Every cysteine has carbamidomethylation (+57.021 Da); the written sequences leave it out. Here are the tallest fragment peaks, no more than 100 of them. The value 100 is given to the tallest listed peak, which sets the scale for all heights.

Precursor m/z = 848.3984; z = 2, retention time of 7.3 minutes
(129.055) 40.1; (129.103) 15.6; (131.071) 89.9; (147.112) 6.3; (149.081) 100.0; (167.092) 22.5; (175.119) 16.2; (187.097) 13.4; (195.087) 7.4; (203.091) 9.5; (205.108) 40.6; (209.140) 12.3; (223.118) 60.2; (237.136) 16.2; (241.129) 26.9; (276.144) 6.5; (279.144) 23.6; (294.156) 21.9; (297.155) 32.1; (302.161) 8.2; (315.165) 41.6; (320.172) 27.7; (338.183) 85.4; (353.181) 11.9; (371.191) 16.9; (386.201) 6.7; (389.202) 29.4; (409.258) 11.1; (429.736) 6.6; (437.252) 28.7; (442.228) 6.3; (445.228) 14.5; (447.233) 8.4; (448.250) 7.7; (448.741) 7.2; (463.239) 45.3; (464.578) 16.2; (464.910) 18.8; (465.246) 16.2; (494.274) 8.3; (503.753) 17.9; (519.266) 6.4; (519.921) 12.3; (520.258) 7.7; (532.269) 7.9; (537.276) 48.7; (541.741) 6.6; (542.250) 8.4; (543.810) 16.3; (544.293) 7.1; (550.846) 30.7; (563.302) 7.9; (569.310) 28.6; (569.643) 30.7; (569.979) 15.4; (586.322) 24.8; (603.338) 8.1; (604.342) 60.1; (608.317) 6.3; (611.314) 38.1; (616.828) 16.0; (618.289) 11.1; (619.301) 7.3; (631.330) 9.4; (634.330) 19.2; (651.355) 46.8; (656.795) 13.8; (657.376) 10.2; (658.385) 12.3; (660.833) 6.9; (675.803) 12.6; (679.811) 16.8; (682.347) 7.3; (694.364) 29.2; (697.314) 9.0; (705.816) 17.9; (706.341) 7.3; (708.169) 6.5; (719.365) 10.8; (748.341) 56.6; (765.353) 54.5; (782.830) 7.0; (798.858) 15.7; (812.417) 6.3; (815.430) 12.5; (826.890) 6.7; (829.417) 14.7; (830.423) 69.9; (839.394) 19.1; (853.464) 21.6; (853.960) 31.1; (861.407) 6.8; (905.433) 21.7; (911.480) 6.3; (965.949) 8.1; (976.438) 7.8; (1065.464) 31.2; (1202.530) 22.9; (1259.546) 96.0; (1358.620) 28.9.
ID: VTHVGHCGEDGVTATR, confident
Modified residues: only the fixed ones
Formula: C68H110N24O25S
Bond coverage: 11 of 15
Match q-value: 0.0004
From protein: Zinc finger protein with KRAB and SCAN domains 3 (Zkscan3, Q91VW9)
Position in protein: 189-204
Species: Mus musculus
Observed mass: 1694.782 Da
Residues whose order the peaks leave open: G8-E9, G11-V12, T13-T15
Labelled peaks:
175.12  y1
294.16  internal-HVG
320.17  b3-H2O
338.18  b3
409.26  a4
437.25  b4
448.25  y4
494.27  b5
603.34  a6
604.34  y6
631.33  b6
679.81  y13++
719.37  y7
748.34  y14++
798.86  y15++
839.39  p-H2O++
905.43  y9
1065.46  y10
1202.53  y11
1259.55  y12
1358.62  y13

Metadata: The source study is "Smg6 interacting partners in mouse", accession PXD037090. Biological source: Mus musculus. Conditions of this sample: material: testis lysate; treatment: immunoprecipitation with anti-SMG6. The proteins were cleaved with trypsin. The fragmentation method was HCD, and the measurements were made on LTQ Orbitrap Elite.